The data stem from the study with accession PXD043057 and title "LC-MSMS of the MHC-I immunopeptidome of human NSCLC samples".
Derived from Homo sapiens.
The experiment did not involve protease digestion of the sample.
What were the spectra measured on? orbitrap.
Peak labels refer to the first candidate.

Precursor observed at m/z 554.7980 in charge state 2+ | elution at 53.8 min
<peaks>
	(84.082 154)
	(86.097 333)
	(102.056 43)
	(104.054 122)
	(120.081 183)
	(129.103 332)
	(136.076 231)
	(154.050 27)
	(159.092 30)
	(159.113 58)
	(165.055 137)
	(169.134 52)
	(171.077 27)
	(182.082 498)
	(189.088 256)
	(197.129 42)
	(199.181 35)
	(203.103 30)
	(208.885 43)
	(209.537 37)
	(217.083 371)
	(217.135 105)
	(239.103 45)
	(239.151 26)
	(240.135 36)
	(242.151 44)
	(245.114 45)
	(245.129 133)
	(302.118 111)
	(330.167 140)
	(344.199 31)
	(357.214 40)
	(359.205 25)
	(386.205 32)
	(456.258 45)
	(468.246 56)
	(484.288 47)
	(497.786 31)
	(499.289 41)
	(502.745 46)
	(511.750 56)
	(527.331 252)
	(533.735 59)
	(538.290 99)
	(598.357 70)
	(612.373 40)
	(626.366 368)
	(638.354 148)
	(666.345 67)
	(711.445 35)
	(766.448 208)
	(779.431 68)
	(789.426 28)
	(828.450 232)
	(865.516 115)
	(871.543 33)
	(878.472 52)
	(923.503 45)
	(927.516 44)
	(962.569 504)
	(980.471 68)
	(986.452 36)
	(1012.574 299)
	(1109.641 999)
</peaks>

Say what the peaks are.
mz,ion
84.08,K-17 immonium
86.10,L/I immonium
102.06,E immonium
136.08,Y immonium
182.08,y_1
189.09,a_2
217.08,b_2
330.17,b_3
357.21,int(KEV)
386.21,int(QKE)
499.29,int(LQKE)
538.29,y_4
666.35,y_5
779.43,y_6
828.45,b_7
927.52,b_8

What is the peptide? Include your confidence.
SEILQKEVY (confidence 99%)

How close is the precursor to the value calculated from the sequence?
From the calculated m/z, 554.7979, an error of +0.2 ppm follows.

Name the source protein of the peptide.
Vacuolar protein sorting-associated protein 45 (VPS45, Q9NRW7), residues 42 to 50.